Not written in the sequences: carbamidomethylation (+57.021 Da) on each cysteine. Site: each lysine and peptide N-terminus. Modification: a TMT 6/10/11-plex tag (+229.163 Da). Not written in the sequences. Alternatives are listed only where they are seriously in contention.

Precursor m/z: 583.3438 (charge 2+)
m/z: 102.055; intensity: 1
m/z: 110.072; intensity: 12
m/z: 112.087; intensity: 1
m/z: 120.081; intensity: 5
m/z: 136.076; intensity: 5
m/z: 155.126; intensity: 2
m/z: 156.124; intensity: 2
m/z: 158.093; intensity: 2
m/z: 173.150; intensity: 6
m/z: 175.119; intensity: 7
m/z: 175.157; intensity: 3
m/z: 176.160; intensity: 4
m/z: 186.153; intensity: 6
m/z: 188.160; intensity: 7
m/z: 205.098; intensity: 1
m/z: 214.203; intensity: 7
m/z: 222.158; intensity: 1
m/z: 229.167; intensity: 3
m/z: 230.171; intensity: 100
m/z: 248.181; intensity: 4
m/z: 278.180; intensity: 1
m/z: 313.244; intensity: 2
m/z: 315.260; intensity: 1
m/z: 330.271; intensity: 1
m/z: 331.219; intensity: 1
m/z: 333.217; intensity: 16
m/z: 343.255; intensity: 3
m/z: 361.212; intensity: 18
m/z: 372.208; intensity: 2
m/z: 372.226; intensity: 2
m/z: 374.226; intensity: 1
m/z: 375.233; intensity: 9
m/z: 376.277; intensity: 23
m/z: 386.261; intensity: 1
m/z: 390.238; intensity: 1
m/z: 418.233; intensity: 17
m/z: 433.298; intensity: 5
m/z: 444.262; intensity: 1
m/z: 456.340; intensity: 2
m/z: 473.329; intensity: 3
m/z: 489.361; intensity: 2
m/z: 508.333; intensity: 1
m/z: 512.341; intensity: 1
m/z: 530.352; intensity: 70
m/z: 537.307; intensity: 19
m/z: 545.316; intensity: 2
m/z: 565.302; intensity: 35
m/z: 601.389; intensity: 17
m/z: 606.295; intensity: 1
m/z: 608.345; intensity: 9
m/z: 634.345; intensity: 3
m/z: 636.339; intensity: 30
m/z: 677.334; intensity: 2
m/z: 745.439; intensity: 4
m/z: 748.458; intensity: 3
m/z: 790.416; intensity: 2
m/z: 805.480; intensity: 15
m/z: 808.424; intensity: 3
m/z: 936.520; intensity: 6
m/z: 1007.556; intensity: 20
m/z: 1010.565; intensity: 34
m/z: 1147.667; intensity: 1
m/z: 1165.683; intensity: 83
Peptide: MGFAPGK
Certainty: very high
Modified residues: only the fixed ones
Calculated monoisotopic mass: 1164.6731 Da
Precursor mass error: -0.0 ppm
Explained intensity: 72%
Bonds covered: 6 of 6
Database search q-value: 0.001
Observed mass: 1164.673 Da
Residues the ladder does not order: none
Marked peaks:
immonium F 120.08
internal GF 205.10
tag ion 230.17
a1 333.22
b1 361.21
y1 376.28
a2 390.24
b2 418.23
y2 433.30
y3-18 512.34
y3 530.35
a3 537.31
b3 565.30
y4 601.39
a4 608.35
b4 636.34
y5 748.46
b6 790.42
y6 805.48
parent 1165.68

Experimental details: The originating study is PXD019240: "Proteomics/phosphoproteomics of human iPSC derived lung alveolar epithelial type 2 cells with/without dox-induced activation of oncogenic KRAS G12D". The sample analysed here came from Homo sapiens. Experimental condition: strain: iPSC line with NKX2-1 GFP and SFTPC tdTomato reporters; material: iPSC-derived alveolar epithelial type 2 cells; genotype: doxycycline-inducible KRAS G12D in AAVS1; extract: whole proteome; tmt mix: doxycycline vs vehicle. Cleavage enzyme: trypsin. Measured on Q Exactive HF-X. Note that fragments of known charge are reported as if singly charged.